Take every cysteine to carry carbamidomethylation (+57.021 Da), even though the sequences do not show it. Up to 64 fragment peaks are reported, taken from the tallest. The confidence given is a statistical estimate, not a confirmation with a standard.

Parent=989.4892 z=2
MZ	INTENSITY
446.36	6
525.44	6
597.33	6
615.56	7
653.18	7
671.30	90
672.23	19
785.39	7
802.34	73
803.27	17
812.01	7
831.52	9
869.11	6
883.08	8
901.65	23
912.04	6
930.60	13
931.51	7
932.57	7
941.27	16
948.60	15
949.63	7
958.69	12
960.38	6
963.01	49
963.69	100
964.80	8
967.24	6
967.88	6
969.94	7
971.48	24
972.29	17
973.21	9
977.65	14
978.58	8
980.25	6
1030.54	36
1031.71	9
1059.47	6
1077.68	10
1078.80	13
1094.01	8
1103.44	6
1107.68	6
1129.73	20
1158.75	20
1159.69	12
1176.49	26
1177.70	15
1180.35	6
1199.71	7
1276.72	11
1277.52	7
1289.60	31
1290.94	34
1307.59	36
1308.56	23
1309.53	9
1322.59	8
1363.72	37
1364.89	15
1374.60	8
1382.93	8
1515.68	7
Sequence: no reliable match

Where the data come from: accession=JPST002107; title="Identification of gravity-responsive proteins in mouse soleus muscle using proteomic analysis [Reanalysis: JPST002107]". Organism(s): Mus musculus. The peptides come from proteins digested with trypsin. The measurements used LTQ Orbitrap Elite as the mass spectrometer and CID for fragmentation. Expect fragment mass errors of up to 0.5 m/z.